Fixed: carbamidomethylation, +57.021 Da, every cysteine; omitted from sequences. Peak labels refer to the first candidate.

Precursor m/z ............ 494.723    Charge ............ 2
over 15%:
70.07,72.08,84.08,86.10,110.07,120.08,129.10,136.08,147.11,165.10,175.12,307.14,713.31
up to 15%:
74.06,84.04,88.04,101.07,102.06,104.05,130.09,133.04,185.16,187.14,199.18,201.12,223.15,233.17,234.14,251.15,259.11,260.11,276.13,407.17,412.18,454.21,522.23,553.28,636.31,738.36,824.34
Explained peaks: y1 +K at 147.11; y2 +C at 307.14; y3 +F at 454.21; y4 +V at 553.28; y5 +C at 713.31; b2 +FQ at 276.13; y1-H2O at 129.10; y1-NH3 at 130.09; b2-NH3 at 259.11; int(CVF) at 407.17; immonium V at 72.08; immonium Q-NH3 at 84.04; immonium K-NH3 at 84.08; immonium Q at 101.07; immonium F at 120.08; immonium C(cam) at 133.04
Call: FQCVFCK
Chance of being right: 99%
Modified residues: only the fixed ones | Calculated mass: 987.4306 Da | Matched intensity: 52% | Cleavages seen: 5 of 6 | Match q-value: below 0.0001 | From protein: Protein transport protein Sec24C (100116665, A0A7M7H476) | Position in protein: 552-558 | Precursor neutral mass: 987.431 Da

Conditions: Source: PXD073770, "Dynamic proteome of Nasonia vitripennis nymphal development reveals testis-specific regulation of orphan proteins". In terms of species, the sample is from Nasonia vitripennis. Enzyme used for proteolysis: trypsin. The mass spectrometer was Q Exactive HF.